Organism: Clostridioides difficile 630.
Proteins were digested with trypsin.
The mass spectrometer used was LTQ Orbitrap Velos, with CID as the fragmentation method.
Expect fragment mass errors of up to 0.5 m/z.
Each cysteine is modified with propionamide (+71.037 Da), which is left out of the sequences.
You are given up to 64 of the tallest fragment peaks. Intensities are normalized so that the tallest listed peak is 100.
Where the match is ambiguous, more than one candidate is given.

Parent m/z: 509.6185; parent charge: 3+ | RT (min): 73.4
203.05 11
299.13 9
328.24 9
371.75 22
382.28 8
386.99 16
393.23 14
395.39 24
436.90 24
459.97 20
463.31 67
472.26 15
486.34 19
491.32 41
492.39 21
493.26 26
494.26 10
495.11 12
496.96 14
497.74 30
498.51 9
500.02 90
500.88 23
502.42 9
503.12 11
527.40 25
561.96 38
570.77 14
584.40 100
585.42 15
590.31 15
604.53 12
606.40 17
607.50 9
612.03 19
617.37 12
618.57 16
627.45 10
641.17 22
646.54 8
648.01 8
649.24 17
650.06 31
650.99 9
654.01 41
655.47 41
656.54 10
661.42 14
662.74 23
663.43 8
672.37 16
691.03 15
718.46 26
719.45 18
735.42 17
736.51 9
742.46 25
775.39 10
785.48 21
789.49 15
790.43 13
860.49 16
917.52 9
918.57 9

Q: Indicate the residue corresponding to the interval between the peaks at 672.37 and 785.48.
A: For a gap of 113.11, the match is leucine or isoleucine (L/I), with residue mass 113.08.

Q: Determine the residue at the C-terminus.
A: Lysine, K.

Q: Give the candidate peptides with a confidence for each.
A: SDALVDALSAGPLAVK (confidence 0.99)

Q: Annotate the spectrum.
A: b2 (203.05); y8 2+ (371.75); b8 2+ (393.23); b9 2+ (436.90); b10-H2O 2+ or y10 2+ (463.31); b10 2+ (472.26); b5 (486.34); y5 (527.40); y12-H2O 2+ (561.96); y6 (584.40); y6 13C (585.42); y13 2+ (627.45); y14-H2O 2+ (654.01); y7 (655.47); y7 13C (656.54); b7 (672.37); b15 2+ (691.03); y8 (742.46); b8 (785.48)

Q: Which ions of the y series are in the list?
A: y5, y6, y7, y8 and y13.